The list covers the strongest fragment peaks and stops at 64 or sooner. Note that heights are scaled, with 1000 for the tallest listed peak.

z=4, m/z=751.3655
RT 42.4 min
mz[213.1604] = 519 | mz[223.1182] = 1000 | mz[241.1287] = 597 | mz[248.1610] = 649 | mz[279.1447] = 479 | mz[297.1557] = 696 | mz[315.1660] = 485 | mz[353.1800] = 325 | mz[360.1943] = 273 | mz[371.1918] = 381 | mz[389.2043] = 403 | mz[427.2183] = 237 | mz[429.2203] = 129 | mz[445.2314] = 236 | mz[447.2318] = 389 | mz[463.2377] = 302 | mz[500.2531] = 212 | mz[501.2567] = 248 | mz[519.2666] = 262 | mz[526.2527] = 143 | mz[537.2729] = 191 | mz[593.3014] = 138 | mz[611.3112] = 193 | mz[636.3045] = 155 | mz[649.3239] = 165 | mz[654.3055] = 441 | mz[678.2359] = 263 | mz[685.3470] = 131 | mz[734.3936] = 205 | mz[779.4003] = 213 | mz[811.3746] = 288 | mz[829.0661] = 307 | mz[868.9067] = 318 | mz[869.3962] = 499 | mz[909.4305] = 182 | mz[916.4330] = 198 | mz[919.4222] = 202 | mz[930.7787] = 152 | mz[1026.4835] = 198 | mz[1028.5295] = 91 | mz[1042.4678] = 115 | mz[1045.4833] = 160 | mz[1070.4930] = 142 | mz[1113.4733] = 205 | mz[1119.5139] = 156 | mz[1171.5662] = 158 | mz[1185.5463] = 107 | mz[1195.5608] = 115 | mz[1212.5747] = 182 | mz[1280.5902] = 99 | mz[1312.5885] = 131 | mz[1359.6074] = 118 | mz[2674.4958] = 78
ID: VIM[Oxidation]SAPPKDDTPIYVM[Oxidation]GINHHQYDTK
Probability: 90%
Elemental formula: C132H204N34O42S2 | Calculated monoisotopic mass: 3001.4314 Da | Matched intensity: 37% | Organism: Plasmodium falciparum | Precursor neutral mass: 3001.433 Da | Order not shown by the fragments: V1-I2, P6-T11, P12-I13, Y14-V15, G17-I18, N19-H21, Y23-D24, T25-K26
Labelled peaks:
213.1604	b2
248.1610	y2
353.1800	internal SAPP
360.1943	b3
427.2183	internal DTPI
429.2203	b4-18
447.2318	b4
500.2531	b5-18
526.2527	y4
636.3045	y5-18
654.3055	y5
811.3746	y13^2+
829.0661	y21^3+
916.4330	y15^2+
930.7787	y24^3+
1042.4678	y8
1171.5662	b11
1185.5463	y20-18^2+
1195.5608	y10-17
1212.5747	y10
1359.6074	y11

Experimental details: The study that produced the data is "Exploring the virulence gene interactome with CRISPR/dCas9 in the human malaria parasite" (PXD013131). The biological material was derived from Plasmodium falciparum 3D7. Formaldehyde cross-linked ring-stage parasites, nuclear chromatin sonicated, anti-HA immunoprecipitation of dCas9-3HA, on-bead trypsin/LysC digestion, C18 StageTip desalting; nanoLC-MS/MS data-dependent label-free on Q Exactive HF-X. Conditions of this sample: strain: 3D7. The peptides come from proteins digested with trypsin. Run on Q Exactive HF-X, fragmented with HCD.